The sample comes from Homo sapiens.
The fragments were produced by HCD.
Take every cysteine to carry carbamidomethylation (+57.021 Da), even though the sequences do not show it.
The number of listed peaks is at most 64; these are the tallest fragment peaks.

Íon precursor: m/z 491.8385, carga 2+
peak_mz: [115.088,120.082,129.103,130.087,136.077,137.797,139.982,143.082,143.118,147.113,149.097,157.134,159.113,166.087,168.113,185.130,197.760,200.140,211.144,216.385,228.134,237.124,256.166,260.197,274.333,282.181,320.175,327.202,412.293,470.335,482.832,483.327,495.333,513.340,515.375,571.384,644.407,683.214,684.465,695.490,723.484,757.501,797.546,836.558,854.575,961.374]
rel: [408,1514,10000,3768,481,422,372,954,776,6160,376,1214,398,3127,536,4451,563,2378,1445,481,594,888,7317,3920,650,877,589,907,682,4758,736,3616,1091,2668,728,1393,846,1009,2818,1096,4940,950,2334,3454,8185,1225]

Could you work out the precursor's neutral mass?
The expression (m/z − 1.00728) × 2 evaluates to 981.662 Da.

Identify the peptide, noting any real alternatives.
KGLLTPIIK [very strong, 99%]

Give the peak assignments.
[(147.113, "y1"), (260.197, "y2"), (470.335, "y4"), (571.384, "y5"), (684.465, "y6"), (797.546, "y7"), (854.575, "y8"), (412.293, "b4"), (513.340, "b5"), (723.484, "b7"), (836.558, "b8"), (129.103, "y1-H2O"), (130.087, "y1-NH3"), (168.113, "b2-H2O"), (282.181, "b3-NH3"), (495.333, "b5-H2O"), (482.832, "precursor-H2O++"), (483.327, "precursor-NH3++"), (211.144, "internal PI")]

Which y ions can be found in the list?
y1, y2, y4, y5, y6, y7 and y8.

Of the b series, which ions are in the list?
b4, b5, b7 and b8.

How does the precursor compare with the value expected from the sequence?
Compared with the calculated m/z (491.8366), the error amounts to +3.9 ppm.